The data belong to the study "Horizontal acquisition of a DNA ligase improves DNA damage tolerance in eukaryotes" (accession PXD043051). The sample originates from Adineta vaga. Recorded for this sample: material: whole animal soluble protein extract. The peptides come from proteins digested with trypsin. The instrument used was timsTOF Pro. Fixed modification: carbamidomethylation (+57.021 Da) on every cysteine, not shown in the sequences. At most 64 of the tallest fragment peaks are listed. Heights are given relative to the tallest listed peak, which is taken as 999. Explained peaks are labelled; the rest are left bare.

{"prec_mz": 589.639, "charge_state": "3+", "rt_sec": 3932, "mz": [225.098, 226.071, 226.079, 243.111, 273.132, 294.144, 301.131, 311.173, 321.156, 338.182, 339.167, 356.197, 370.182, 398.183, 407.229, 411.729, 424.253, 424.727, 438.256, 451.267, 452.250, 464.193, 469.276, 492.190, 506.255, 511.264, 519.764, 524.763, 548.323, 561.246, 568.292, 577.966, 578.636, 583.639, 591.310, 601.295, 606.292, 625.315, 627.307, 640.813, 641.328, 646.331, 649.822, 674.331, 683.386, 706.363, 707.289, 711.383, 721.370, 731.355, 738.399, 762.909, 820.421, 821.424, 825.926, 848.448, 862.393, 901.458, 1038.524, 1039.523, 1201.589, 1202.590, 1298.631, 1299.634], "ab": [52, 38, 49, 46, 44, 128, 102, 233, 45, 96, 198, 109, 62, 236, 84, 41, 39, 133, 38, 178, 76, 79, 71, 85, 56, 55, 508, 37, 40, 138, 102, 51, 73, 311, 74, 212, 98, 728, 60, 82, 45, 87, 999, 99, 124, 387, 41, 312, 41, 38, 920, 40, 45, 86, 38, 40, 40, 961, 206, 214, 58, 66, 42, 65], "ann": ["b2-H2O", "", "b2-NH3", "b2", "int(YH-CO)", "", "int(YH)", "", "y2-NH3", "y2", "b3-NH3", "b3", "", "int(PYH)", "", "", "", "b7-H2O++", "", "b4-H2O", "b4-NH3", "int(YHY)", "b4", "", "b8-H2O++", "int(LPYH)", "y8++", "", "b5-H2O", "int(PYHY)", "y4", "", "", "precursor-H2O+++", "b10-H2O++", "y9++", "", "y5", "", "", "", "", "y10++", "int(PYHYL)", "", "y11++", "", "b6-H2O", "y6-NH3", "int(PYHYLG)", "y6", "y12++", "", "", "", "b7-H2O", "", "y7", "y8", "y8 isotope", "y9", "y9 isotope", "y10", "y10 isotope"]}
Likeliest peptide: QNILPYHYLGMVYR, almost certain
Elemental formula: C83H123N21O20S
Precursor neutral mass: 1765.895 Da